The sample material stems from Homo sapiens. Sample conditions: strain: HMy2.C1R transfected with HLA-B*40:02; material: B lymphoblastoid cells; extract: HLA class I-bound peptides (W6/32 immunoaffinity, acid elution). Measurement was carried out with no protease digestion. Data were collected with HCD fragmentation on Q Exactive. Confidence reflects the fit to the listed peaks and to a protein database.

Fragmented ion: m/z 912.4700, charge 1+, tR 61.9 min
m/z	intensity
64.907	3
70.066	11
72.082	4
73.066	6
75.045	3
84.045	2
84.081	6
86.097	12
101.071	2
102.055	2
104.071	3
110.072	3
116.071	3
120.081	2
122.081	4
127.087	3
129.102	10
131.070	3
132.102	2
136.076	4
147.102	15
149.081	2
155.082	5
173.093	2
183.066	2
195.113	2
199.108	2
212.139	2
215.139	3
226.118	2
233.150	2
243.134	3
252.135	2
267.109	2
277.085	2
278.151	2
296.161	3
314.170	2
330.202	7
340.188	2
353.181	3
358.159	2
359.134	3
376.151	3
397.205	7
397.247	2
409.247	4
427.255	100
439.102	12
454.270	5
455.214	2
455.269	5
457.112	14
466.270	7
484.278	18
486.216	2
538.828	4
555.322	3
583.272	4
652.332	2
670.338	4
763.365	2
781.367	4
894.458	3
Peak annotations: 132.102 [y(1)]; 233.150 [y(2)]; 330.202 [y(3)]; 427.255 [y(4)]; 484.278 [y(5)]; 670.338 [y(7)]; 243.134 [b(2)]; 358.159 [b(3)]; 486.216 [b(5)]; 583.272 [b(6)]; 781.367 [b(8)]; 409.247 [y(4)-H2O]; 466.270 [y(5)-H2O]; 652.332 [y(7)-H2O]; 763.365 [b(8)-H2O]; 215.139 [a(2)]; 894.458 [p-H2O]; 127.087 [GP-CO internal]; 155.082 [GP internal]; 195.113 [PP internal]; 199.108 [PT internal]; 226.118 [AGP internal]; 252.135 [GPP internal]; 278.151 [PPT-H2O internal]; 296.161 [PPT internal]; 353.181 [GPPT internal]; 70.066 [imm(P)]; 84.045 [imm(E-H2O)]; 86.097 [imm(L/I)]; 102.055 [imm(E)]
Putative peptide: LEDAGPPTL
Posterior probability: 99%
Calculated monoisotopic mass: 911.4600 Da | Explained intensity: 60% | Cleavages seen: 7 of 8 | Protein match: Pleckstrin homology domain-containing family G member 2 (PLEKHG2, Q9H7P9) | Neutral mass: 911.463 Da